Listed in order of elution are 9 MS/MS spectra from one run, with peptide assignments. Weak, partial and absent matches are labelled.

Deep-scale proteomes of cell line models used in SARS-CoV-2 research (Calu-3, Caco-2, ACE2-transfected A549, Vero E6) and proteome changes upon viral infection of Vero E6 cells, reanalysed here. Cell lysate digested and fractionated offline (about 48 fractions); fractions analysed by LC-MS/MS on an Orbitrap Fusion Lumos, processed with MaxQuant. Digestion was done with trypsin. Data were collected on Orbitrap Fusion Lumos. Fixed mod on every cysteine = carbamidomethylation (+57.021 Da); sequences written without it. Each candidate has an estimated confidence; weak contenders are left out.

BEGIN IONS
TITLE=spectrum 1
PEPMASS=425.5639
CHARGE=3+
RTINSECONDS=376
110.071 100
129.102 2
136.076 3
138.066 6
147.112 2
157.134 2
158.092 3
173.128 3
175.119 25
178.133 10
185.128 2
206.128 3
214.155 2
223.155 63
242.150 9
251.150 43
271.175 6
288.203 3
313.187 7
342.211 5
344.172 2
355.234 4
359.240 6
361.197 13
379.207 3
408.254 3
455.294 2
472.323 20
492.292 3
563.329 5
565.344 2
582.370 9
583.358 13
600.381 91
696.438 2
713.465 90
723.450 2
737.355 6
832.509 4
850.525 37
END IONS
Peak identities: nothing assigned
Rank 1: unassigned
Measured neutral mass: 1273.670 Da

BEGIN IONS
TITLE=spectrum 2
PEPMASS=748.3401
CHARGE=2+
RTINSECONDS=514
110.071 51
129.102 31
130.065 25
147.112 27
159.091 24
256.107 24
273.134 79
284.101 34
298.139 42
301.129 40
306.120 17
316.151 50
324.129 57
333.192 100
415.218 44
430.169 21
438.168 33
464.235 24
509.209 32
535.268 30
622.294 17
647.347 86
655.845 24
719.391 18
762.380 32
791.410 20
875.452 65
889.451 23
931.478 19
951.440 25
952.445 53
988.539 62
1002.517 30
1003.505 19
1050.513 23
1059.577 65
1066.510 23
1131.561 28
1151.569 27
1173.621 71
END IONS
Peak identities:
147.112 y(1) +K
464.235 y(4) +STE
535.268 y(5) +A
719.391 y(7) +AL
1066.510 y(10) +AM(+15.99)E
301.129 b(2) +NW
430.169 b(3) +E
129.102 y(1)-H2O
284.101 b(2)-NH3
273.134 a(2)
159.091 W immonium
Rank 1: NWEAM(+15.99)EALASTEK (0.99)
Measured neutral mass: 1494.666 Da

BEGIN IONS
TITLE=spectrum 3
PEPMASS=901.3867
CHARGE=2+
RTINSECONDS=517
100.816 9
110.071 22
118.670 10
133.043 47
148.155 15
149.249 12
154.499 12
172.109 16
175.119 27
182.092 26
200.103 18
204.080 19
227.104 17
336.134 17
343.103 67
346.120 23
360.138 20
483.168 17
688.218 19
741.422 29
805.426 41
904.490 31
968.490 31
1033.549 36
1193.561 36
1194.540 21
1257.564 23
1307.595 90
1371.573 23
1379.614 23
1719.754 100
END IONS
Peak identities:
175.119 y(1) +R
805.426 y(6)
968.490 y(7) +Y
1257.564 y(9) +CE
200.103 b(2) +QA
360.138 b(3) +C
741.422 y(6)-CH4SO
904.490 y(7)-CH4SO
1193.561 y(9)-CH4SO
182.092 b(2)-H2O
343.103 b(3)-NH3
688.218 b(6)-NH3
172.109 a(2)
346.120 int(CAN)
133.043 C(cam) immonium
Rank 1: QACANCEYELQM(+15.99)LR (0.90)
Measured neutral mass: 1800.759 Da

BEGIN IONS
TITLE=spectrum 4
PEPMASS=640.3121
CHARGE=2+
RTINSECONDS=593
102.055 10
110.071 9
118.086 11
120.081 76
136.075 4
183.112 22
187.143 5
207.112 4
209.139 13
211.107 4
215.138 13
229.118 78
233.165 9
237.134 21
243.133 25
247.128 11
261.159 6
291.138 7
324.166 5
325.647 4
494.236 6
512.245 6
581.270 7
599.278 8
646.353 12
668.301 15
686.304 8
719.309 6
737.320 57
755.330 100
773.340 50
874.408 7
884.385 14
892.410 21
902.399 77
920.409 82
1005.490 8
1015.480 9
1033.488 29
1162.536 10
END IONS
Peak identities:
118.086 y(1) +V
247.128 y(2) +E
237.134 b(2) +HV
324.166 b(3) +S
512.245 b(5) +ST
599.278 b(6) +S
686.304 b(7) +S
773.340 b(8) +S
920.409 b(9) +F
1033.488 b(10) +L
1162.536 b(11) +E
229.118 y(2)-H2O
494.236 b(5)-H2O
581.270 b(6)-H2O
291.138 b(6)-H2O^2
668.301 b(7)-H2O
755.330 b(8)-H2O
902.399 b(9)-H2O
1015.480 b(10)-H2O
209.139 a(2)
892.410 a(9)
215.138 int(LE-CO)
233.165 int(FL-CO)
243.133 int(LE)
261.159 int(FL)
102.055 E immonium
110.071 H immonium
120.081 F immonium
Rank 1: HVSSTSSSFLEV (0.99)
Measured neutral mass: 1278.610 Da

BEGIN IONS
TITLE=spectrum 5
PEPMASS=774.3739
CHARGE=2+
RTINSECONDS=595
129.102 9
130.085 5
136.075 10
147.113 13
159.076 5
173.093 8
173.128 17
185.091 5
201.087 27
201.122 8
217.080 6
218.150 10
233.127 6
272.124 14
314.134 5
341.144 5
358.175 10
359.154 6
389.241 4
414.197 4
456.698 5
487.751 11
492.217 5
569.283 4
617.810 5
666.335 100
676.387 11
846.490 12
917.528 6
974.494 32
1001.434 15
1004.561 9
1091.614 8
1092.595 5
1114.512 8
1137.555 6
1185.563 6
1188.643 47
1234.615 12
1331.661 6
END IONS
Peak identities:
147.113 y(1) +K
218.150 y(2) +A
974.494 y(9)
487.751 y(9)^2
1137.555 y(10) +Y
569.283 y(10)^2
1234.615 y(11) +P
617.810 y(11)^2
1331.661 y(12) +P
666.335 y(12)^2
217.080 b(2) +SE
314.134 b(3) +P
129.102 y(1)-H2O
130.085 y(1)-NH3
201.122 y(2)-NH3
159.076 int(SA)
358.175 int(PPY)
136.075 Y immonium
Rank 1: SEPPYPQEMSALAK (0.90)
Measured neutral mass: 1546.733 Da

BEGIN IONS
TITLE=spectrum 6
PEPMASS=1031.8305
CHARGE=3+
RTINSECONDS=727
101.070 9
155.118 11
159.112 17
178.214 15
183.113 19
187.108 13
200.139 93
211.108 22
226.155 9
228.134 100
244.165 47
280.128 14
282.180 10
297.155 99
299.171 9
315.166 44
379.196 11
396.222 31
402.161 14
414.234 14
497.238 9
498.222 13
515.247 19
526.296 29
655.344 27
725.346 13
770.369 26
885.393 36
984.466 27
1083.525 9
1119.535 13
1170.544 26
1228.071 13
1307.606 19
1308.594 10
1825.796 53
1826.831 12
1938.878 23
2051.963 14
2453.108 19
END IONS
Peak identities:
244.165 y(2) +PK
526.296 y(5) +GPQ
655.344 y(6) +E
770.369 y(7) +D
885.393 y(8) +D
984.466 y(9) +V
1170.544 y(10) +W
1307.606 y(11) +H
1825.796 y(17)
1938.878 y(18) +I
2051.963 y(19) +L
2453.108 y(23)
228.134 b(2) +NL
315.166 b(3) +S
414.234 b(4) +V
226.155 y(2)-H2O
211.108 b(2)-NH3
297.155 b(3)-H2O
396.222 b(4)-H2O
200.139 a(2)
159.112 int(SV-CO)
187.108 int(SV)
299.171 int(ANL)
402.161 int(SEAN)
101.070 Q immonium
Rank 1: NLSVQVSEANLIGSGTSEHWVDDEGPQPK (0.99)
Measured neutral mass: 3092.470 Da

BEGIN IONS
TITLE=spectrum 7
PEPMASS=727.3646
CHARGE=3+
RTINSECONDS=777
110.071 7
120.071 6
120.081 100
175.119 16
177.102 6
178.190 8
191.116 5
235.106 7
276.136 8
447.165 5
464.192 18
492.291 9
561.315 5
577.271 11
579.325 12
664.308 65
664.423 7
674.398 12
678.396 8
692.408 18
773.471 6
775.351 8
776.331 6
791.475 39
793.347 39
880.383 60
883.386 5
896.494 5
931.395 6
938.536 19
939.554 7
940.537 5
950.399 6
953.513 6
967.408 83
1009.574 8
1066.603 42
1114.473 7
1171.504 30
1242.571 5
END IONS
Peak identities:
175.119 y(1) +R
464.192 y(3) +CE
577.271 y(4) +L
664.308 y(5) +S
793.347 y(6) +E
880.383 y(7) +S
967.408 y(8) +S
1114.473 y(9) +F
1171.504 y(10) +G
492.291 b(5)
579.325 b(6) +S
692.408 b(7) +I
791.475 b(8) +V
938.536 b(9) +F
1009.574 b(10) +A
1066.603 b(11) +G
447.165 y(3)-NH3
776.331 y(6)-NH3
950.399 y(8)-NH3
561.315 b(6)-H2O
674.398 b(7)-H2O
773.471 b(8)-H2O
235.106 int(FS)
276.136 int(FAG)
110.071 H immonium
120.081 F immonium
Rank 1: IGALHSIVFAGFSSESLCER (0.60); LGALHSIVFAGFSSESLCER (0.35)
Measured neutral mass: 2179.072 Da

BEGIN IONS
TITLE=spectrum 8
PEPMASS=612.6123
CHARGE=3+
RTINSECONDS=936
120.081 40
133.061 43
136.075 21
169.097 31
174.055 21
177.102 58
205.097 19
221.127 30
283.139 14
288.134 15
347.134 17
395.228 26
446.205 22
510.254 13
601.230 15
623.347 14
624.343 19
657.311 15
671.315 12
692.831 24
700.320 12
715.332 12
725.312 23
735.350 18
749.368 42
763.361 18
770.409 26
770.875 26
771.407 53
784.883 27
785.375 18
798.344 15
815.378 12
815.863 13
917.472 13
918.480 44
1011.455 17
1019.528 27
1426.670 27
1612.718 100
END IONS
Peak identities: nothing assigned
Rank 1: no reliable match
Measured neutral mass: 1834.815 Da

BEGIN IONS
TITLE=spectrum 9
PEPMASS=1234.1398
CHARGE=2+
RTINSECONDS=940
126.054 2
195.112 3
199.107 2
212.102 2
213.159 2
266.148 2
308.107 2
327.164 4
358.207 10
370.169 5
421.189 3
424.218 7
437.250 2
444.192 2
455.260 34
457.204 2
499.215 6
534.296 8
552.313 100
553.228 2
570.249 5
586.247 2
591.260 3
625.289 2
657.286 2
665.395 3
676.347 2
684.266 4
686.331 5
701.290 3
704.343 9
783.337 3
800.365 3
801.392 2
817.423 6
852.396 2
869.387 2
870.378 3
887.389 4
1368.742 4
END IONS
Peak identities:
358.207 y(3) +PNK
455.260 y(4) +P
552.313 y(5) +P
665.395 y(6) +I
1368.742 y(12)
213.159 b(2) +VI
437.250 y(4)-H2O
195.112 int(PP)
199.107 int(PT)
212.102 int(PN)
308.107 int(CF)
370.169 int(PTGN)
421.189 int(CFL)
444.192 int(PSVC)
499.215 int(PTGNE)
570.249 int(PTGNEA)
591.260 int(PSVCF)
704.343 int(PSVCFL)
Rank 1: VISPTGNEAMVPSVCFLIPPPNK (0.90)
Measured neutral mass: 2466.265 Da